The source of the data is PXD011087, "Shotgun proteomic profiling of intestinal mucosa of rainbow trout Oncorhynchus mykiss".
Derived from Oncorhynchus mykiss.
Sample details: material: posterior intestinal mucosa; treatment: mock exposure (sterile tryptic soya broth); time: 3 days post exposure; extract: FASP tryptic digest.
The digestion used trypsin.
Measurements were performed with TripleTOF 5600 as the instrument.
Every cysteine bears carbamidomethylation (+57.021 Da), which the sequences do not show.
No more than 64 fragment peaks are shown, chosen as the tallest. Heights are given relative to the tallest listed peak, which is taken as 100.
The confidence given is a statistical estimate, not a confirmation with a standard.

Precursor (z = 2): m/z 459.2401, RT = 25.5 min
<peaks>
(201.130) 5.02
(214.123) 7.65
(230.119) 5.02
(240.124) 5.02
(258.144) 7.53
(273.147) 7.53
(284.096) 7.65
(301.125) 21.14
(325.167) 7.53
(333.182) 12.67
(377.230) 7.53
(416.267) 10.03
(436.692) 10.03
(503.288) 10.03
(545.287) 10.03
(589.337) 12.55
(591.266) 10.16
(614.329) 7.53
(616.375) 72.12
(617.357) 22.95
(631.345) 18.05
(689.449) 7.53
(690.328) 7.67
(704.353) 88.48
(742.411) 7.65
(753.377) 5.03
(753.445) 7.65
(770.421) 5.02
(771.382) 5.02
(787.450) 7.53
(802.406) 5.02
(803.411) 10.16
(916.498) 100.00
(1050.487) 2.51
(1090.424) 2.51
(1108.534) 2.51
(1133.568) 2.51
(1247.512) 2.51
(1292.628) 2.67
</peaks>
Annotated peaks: b2 214.12, y3 333.18, y5 591.27, y6 704.35, y7 803.41
What it could be:
1) NVLEESAR 90%
Mods: none; Chemical formula: C37H64N12O15; Calculated mass: 916.4614 Da; Error: +4.6 ppm; Precursor neutral mass: 916.466 Da